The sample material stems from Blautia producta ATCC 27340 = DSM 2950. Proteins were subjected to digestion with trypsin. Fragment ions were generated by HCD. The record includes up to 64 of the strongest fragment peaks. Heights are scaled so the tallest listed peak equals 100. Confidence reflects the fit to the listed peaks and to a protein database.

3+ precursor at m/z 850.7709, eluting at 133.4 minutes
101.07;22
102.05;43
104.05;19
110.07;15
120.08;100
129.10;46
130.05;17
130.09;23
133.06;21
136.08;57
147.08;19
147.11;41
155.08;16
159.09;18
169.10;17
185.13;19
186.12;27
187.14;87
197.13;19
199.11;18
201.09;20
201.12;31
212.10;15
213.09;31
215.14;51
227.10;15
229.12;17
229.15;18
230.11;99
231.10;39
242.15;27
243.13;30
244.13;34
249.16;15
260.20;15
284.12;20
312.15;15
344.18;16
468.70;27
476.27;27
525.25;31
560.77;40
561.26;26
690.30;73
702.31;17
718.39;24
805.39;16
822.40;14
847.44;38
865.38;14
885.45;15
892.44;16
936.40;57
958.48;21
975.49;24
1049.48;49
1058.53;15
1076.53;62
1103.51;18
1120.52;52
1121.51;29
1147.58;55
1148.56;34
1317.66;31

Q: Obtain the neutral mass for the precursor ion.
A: By the relation M = (m/z − 1.00728) × 3, M is 2549.291 Da.

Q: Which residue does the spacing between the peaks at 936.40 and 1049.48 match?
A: A residue mass of 113.08, that of leucine or isoleucine (L/I), matches the observed gap of 113.08.

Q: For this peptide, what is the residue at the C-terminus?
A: K, lysine.

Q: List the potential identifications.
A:
1. PFINDDYALALGLATQEEIDTIK (99%)

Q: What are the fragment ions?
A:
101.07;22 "Imm-Q"
102.05;43 "Imm-E"
104.05;19 "n/a"
110.07;15 "n/a"
120.08;100 "Imm-F"
129.10;46 "y1-H2O"
130.05;17 "n/a"
130.09;23 "y1-NH3"
133.06;21 "n/a"
136.08;57 "Imm-Y"
147.08;19 "n/a"
147.11;41 "y1"
155.08;16 "n/a"
159.09;18 "n/a"
169.10;17 "n/a"
185.13;19 "n/a"
186.12;27 "n/a"
187.14;87 "n/a"
197.13;19 "n/a"
199.11;18 "n/a"
201.09;20 "n/a"
201.12;31 "n/a"
212.10;15 "n/a"
213.09;31 "n/a"
215.14;51 "n/a"
227.10;15 "n/a"
229.12;17 "n/a"
229.15;18 "n/a"
230.11;99 "n/a"
231.10;39 "n/a"
242.15;27 "int ALG"
243.13;30 "n/a"
244.13;34 "n/a"
249.16;15 "n/a"
260.20;15 "y2"
284.12;20 "n/a"
312.15;15 "n/a"
344.18;16 "n/a"
468.70;27 "n/a"
476.27;27 "y4"
525.25;31 "n/a"
560.77;40 "n/a"
561.26;26 "n/a"
690.30;73 "n/a"
702.31;17 "b6"
718.39;24 "y6"
805.39;16 "n/a"
822.40;14 "n/a"
847.44;38 "y7"
865.38;14 "b7"
885.45;15 "n/a"
892.44;16 "n/a"
936.40;57 "b8"
958.48;21 "y8-NH3"
975.49;24 "y8"
1049.48;49 "b9"
1058.53;15 "y9-H2O"
1076.53;62 "y9"
1103.51;18 "b10-NH3"
1120.52;52 "b10"
1121.51;29 "n/a"
1147.58;55 "y10"
1148.56;34 "n/a"
1317.66;31 "y12"

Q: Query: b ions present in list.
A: b6, b7, b8, b9 and b10.

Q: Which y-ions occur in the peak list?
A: y1, y2, y4, y6, y7, y8, y9, y10 and y12.